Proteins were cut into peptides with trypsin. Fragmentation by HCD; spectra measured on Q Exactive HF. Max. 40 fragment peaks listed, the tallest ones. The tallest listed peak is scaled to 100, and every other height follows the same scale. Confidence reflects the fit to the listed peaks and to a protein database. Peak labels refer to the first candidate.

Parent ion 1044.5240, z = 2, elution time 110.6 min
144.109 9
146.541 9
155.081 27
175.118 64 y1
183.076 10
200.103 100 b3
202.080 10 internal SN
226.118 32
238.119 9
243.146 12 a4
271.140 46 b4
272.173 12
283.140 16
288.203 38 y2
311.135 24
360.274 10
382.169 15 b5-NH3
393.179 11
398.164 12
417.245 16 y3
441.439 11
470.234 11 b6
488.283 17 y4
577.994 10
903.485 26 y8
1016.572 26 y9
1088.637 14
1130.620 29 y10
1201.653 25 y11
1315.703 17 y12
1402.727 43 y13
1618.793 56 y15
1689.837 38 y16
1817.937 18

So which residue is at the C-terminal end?
Arginine [R].

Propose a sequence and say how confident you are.
GAAAQASESNANLSSQLAELR (prob. 99%)

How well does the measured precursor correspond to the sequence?
Calculated m/z: 1044.5194; error: +4.4 ppm.